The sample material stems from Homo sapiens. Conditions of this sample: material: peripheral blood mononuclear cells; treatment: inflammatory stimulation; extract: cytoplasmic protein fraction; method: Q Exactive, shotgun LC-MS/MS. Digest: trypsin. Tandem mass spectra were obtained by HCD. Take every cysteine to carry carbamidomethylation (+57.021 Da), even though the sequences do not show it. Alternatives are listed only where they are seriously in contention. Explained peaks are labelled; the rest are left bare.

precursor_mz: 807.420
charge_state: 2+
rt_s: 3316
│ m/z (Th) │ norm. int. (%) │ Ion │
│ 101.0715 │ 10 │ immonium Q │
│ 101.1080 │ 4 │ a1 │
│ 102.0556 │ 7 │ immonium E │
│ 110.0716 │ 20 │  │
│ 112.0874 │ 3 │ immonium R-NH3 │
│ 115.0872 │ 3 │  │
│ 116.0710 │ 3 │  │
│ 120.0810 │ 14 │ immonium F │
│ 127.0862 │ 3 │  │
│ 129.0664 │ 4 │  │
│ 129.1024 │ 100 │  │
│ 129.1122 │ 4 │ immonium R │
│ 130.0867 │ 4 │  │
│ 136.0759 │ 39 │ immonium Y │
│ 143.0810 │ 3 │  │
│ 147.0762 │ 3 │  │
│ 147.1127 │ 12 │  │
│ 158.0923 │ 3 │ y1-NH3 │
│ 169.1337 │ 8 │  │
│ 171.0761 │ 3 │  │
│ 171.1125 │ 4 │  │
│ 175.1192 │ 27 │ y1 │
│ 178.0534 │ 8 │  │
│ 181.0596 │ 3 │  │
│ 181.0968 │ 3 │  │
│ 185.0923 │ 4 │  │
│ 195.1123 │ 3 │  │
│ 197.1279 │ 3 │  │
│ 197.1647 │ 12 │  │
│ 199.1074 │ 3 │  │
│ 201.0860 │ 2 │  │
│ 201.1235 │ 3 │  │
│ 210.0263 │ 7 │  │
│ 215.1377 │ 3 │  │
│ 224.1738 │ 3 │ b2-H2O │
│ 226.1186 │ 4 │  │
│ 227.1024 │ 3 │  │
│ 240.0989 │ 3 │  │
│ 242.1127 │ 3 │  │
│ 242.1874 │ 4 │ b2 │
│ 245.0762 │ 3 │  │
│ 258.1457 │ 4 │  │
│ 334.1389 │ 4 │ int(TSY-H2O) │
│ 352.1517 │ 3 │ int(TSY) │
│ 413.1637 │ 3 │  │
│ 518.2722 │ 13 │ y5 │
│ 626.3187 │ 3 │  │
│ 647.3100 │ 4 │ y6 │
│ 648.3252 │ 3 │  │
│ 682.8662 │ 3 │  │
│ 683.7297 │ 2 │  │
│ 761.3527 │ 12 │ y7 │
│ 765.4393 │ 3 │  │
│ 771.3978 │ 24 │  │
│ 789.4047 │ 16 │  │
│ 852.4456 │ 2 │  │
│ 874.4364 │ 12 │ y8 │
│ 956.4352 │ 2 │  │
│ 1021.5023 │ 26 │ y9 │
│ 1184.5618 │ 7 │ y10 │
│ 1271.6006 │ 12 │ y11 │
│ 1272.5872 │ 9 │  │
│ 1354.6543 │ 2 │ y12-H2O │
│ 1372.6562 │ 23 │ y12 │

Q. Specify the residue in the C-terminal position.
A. R, that is, arginine.

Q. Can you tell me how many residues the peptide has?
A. Residues: 14.

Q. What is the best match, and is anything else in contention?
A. KITSYFLNEGSQAR 0.99

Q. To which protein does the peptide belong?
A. Ribonuclease H2 subunit A (RNASEH2A, O75792), residues 267 to 280.

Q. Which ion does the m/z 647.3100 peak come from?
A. The ion at m/z 647.3100 is y6, corresponding to the last 6 residues (EGSQAR), charge 1+.